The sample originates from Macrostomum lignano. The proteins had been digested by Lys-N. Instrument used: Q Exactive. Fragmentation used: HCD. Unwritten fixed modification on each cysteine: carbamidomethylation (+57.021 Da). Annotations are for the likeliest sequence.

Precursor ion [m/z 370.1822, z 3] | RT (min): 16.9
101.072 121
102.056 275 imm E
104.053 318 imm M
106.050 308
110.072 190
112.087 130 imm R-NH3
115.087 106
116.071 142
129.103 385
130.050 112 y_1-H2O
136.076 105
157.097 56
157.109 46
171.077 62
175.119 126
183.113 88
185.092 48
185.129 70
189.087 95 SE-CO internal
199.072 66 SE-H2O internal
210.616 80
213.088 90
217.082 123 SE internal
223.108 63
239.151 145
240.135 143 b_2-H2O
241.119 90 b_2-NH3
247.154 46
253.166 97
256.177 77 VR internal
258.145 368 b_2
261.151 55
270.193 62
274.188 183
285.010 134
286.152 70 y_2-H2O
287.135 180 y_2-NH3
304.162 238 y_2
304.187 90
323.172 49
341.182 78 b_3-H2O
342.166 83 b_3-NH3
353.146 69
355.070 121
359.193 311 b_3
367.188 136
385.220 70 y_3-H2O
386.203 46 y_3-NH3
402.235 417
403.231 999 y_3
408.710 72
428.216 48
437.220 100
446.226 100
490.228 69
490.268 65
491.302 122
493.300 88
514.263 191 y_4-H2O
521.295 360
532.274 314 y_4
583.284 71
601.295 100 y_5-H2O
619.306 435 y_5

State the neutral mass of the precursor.
From (m/z − 1.00728) × 3 we get 1107.525 Da.

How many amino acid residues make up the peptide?
Residue count: 9.

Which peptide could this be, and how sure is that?
KETMSEVRE [0.99]

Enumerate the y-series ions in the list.
y2, y3, y4 and y5.

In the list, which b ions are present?
b2 and b3.

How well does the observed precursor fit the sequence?
The calculated m/z equals 370.1816; accordingly, the error equals +1.6 ppm.